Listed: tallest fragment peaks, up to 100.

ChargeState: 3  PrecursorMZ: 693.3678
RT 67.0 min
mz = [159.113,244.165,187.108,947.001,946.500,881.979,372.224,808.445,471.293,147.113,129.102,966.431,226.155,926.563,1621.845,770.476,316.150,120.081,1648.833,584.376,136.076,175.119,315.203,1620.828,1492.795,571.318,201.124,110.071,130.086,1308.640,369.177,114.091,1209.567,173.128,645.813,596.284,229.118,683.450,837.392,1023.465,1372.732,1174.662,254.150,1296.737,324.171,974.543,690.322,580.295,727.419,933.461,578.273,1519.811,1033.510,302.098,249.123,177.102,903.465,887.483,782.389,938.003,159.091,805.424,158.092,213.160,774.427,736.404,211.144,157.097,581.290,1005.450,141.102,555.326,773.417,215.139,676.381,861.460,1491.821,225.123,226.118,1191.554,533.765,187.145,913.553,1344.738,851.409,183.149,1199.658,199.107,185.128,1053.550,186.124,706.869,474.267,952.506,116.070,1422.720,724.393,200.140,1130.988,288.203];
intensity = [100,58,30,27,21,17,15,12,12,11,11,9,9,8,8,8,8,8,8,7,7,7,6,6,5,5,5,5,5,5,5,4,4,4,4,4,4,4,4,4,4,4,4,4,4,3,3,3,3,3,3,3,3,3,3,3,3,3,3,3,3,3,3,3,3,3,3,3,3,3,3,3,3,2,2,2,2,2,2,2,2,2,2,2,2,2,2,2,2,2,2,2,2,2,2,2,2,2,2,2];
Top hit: SVEFYRPGTDGVSVLVGAPK
P(correct): 99%
Could also be: n/a
Mods: none
Molecular formula: C94H148N24O29
Share of listed intensity explained: 65%
Protein match: Integrin alpha-5 (ITGA5, P08648)
Measured neutral mass: 2077.082 Da
Order not fixed by the main ion series: S1-V2, Y5-R6, G8-D10
Labelled peaks: [(147.113, "y1 +K"), (244.165, "y2 +P"), (315.203, "y3 +A"), (372.224, "y4 +G"), (471.293, "y5 +V"), (584.376, "y6 +L"), (683.450, "y7 +V"), (770.476, "y8 +S"), (926.563, "y10 +GV"), (1199.658, "y13 +GTD"), (808.445, "y16 2+ +YRP"), (881.979, "y17 2+ +F"), (946.500, "y18 2+ +E"), (187.108, "b2 +SV"), (316.150, "b3 +E"), (782.389, "b6 +FYR"), (1209.567, "b11"), (129.102, "y1-H2O"), (130.086, "y1-NH3"), (226.155, "y2-H2O"), (1191.554, "b11-H2O"), (645.813, "b12-H2O 2+"), (159.113, "a2"), (157.097, "int. GV"), (201.124, "int. VE-CO"), (213.160, "int. VL"), (226.118, "int. GAP"), (229.118, "int. VE"), (596.284, "int. EFYR"), (120.081, "imm. F"), (136.076, "imm. Y"), (947.001, "y18 2+ 13C")]

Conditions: Source organism: Homo sapiens. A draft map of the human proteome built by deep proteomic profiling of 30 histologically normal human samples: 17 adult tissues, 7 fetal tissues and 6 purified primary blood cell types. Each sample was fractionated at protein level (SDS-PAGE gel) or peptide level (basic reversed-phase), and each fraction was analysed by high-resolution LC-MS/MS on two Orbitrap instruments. Conditions of this sample: clinical group: histologically normal; time: adult; material: rectum; extract: SDS-PAGE gel protein fractionation; method: gel fractionation, LTQ Orbitrap Elite; fraction: 10. Fragmentation = HCD.